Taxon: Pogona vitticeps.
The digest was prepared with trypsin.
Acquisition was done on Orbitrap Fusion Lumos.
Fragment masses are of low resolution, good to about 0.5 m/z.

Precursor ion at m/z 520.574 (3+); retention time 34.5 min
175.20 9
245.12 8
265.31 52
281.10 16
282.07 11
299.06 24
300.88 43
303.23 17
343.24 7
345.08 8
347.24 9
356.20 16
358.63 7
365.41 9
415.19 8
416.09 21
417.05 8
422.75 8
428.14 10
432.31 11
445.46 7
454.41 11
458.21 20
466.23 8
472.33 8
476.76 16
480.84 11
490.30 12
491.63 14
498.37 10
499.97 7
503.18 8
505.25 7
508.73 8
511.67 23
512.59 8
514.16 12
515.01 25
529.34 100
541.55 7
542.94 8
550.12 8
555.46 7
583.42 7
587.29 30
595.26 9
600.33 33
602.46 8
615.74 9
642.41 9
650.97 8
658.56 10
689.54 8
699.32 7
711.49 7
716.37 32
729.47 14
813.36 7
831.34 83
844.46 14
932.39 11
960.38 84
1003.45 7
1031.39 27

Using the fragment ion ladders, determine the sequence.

The 3+ precursor at m/z 520.574 corresponds to a neutral mass of 1558.700 Da.

y ladder as read from the C-terminus, with water plus a proton (19.018) as the base:
y1 175.20: +156.18 = R
y2 303.23: +128.03 = K/Q
y3 432.31: +129.08 = E
y4 529.34: +97.03 = P
y5 600.33: +70.99 = A
y6 729.47: +129.14 = E
y7 844.46: +114.99 = D
Final y -> MH+: 715.25 = residues left unassigned

b series, N-terminal residue first, counted from a proton (1.007):
b2 343.24: +342.23 = possibly R + W (order not shown)
b3 458.21: +114.97 = D
b4 587.29: +129.08 = E
b5 716.37: +129.08 = E
b6 831.34: +114.97 = D
b7 960.38: +129.04 = E
b8 1031.39: +71.01 = A

What the steps support is <gap 342.23>DEEDEAPE(K/Q)R; they leave the rest open.

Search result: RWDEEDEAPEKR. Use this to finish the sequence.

342.23 Da is RW, whose residues add up to 342.180.
Calculated mass 1558.701 Da; observed 1558.700 Da.

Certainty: high, 99%
Ion assignments:
y1 175.20
y4++ 265.31
y5++ 300.88
y2 303.23
b2 343.24
b5++ 358.63
y6++ 365.41
y3-NH3 415.19
b6++ 416.09
y7++ 422.75
y3 432.31
b3 458.21
b7++ 480.84
y4 529.34
y9-H2O++ 542.94
y5-NH3 583.42
b4 587.29
y5 600.33
b5-NH3 699.32
y6-H2O 711.49
b5 716.37
y6 729.47
b6-H2O 813.36
b6 831.34
y7 844.46
b7 960.38
b8 1031.39